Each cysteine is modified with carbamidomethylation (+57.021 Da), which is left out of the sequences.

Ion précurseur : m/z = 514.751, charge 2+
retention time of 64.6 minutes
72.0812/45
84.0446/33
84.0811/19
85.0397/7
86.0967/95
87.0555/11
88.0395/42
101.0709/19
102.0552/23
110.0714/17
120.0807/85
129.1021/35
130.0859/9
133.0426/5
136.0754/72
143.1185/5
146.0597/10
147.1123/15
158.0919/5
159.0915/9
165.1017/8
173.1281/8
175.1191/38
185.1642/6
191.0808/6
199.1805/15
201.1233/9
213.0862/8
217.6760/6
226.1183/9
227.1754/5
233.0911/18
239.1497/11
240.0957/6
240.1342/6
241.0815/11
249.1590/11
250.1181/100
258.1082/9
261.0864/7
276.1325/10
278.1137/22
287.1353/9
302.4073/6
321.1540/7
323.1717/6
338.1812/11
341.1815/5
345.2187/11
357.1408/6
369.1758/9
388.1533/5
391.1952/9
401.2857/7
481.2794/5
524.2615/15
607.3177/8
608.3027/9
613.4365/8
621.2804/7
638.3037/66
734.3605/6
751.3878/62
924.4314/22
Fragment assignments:
m/z 175.12: y1
m/z 338.18: y2
m/z 524.26: y3
m/z 638.30: y4
m/z 751.39: y5
m/z 278.11: b2
m/z 391.20: b3
m/z 158.09: y1-NH3
m/z 321.15: y2-NH3
m/z 621.28: y4-NH3
m/z 734.36: y5-NH3
m/z 261.09: b2-NH3
m/z 87.06: a1
m/z 250.12: a2
m/z 86.10: imm. L/I
m/z 136.08: imm. Y
m/z 159.09: imm. W
Putative peptide: NYLNWYR (confidence 99%)
Molecular formula: C49H65N13O12
Calculated monoisotopic mass: 1027.4876 Da
Bond coverage: 5 of 6
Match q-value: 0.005

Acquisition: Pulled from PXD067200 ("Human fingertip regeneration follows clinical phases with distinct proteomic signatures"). The sample was obtained from Homo sapiens. Proteolytic enzyme: trypsin. Spectra were acquired on Q Exactive HF.